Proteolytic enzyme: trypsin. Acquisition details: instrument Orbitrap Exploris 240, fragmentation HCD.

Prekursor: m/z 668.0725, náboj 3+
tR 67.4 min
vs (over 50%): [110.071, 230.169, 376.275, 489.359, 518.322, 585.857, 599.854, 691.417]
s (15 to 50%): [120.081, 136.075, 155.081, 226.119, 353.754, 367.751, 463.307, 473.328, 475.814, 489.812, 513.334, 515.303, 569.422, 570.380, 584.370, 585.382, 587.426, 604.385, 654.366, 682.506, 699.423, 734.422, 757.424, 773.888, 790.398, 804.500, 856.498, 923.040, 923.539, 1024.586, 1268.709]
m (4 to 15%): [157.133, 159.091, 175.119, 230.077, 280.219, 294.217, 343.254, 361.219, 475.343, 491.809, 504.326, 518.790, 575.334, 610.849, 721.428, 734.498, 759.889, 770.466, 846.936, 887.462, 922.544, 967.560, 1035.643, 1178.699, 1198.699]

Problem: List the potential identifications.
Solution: (tmt)-K(tmt)FPFGYISDLK(tmt), high

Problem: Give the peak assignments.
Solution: {"immonium F": 120.081, "immonium Y": 136.075, "cleaved tag": 230.169, "b1^2": 294.217, "b2^2": 367.751, "y1": 376.275, "y2": 489.359, "b4^2": 489.812, "b5^2": 518.322, "b1": 587.426, "b6^2": 599.854, "y3": 604.385, "y4": 691.417, "b2": 734.498, "b9^2": 757.424, "y5": 804.500, "y6": 967.560, "y7": 1024.586, "b5": 1035.643, "b6": 1198.699, "y9": 1268.709}

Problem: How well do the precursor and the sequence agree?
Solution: The calculated value is m/z 668.0709, and the resulting error is +2.4 ppm.

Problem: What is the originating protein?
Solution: Leukocyte elastase inhibitor A (Serpinb1a, Q9D154), residues 203 to 213 (other genes whose proteins hold it: 1).

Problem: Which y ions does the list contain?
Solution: y1, y2, y3, y4, y5, y6, y7 and y9.

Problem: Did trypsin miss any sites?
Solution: 1 (after K1).